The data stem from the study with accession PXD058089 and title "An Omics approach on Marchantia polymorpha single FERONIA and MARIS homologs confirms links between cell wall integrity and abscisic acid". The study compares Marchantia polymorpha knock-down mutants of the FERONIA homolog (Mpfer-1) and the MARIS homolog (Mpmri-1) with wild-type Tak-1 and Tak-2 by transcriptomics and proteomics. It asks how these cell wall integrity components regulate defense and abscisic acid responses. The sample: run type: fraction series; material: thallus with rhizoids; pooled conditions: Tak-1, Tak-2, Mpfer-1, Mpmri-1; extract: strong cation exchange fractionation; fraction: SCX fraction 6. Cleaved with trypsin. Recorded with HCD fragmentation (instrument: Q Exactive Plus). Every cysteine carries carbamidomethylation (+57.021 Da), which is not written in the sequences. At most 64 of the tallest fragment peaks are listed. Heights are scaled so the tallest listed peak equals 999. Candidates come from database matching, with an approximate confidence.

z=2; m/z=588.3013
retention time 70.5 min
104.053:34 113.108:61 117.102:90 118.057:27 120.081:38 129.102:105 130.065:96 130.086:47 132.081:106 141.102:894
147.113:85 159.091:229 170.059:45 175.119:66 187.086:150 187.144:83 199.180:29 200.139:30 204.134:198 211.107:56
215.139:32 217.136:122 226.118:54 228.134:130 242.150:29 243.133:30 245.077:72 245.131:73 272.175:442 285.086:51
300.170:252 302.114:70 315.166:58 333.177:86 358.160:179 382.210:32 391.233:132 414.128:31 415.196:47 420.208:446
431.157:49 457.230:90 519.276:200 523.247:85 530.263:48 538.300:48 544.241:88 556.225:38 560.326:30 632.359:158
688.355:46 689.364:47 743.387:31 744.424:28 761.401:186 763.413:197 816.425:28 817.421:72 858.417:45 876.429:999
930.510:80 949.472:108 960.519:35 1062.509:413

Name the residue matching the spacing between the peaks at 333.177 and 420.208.
Peak-to-peak difference 87.031; matches serine (S), residue mass 87.032.

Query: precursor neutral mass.
Using (m/z − 1.00728) × 2, the mass is 1174.588 Da.

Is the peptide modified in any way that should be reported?
None.

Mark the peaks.
876.429 y8 | 420.208 y4 | 272.175 a2 | 1062.509 y9 | 300.170 b2 | 159.091 immonium W | 519.276 y5 | 204.134 y2 | 761.401 y7 | 358.160 internal-DEL | 632.359 y6 | 129.102 y1-H2O | 457.230 internal-DELV | 544.241 b4 | 333.177 y3 | 147.113 y1 | 523.247 y9-NH3^2+ | 245.077 internal-DE | 302.114 internal-WD | 315.166 y3-H2O | 431.157 internal-WDE | 415.196 b3 | 130.086 y1-NH3 | 858.417 y8-H2O | 215.139 internal-EL-CO | 743.387 y7-H2O | 243.133 internal-EL

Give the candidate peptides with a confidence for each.
IWDELVSEGK
Posterior probability: 0.99